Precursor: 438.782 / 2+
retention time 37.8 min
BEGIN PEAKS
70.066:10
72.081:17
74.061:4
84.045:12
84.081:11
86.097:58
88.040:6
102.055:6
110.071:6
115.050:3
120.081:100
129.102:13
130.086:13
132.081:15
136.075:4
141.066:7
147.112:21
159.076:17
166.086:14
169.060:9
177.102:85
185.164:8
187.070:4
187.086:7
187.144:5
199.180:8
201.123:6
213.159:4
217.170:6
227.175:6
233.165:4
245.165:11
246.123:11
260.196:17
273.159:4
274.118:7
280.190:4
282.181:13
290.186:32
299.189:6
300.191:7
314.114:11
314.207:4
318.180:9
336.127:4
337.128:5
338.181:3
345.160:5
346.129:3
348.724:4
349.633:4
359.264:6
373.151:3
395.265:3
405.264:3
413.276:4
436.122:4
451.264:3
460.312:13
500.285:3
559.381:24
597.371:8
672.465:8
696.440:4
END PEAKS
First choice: (+57.02)-FLVTVIK, probability 85% / another sequence or form, probability 15%
Modified residues: carbamidomethylation on the N-terminus; Calculated monoisotopic mass: 875.5480 Da; Measured neutral mass: 875.549 Da; Order not shown by the fragments: none
Interpreted peaks:
  147.112 y1
  260.196 y2
  359.264 y3
  460.312 y4
  559.381 y5
  280.190 y5 2+
  672.465 y6
  318.180 b2
  129.102 y1-H2O
  130.086 y1-NH3
  500.285 b4-H2O
  177.102 a1
  290.186 a2
  185.164 LV-CO internal
  201.123 VT internal
  213.159 LV internal
  282.181 VTV-H2O internal
  300.191 VTV internal
  314.207 LVT internal
  413.276 LVTV internal
  72.081 imm. V
  74.061 imm. T
  84.081 imm. K-NH3
  86.097 imm. L/I
  120.081 imm. F

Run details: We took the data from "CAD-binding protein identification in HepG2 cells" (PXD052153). The sample was sourced from Homo sapiens. Experimental condition: strain: HepG2; material: cell lysate; genotype: stable expression of FLAG-tagged CAD; treatment: pull-down with bait FLAG-CAD; extract: anti-FLAG M2 affinity purification, on-bead tryptic digest. For digestion, trypsin was used. Measured on Q Exactive (HCD).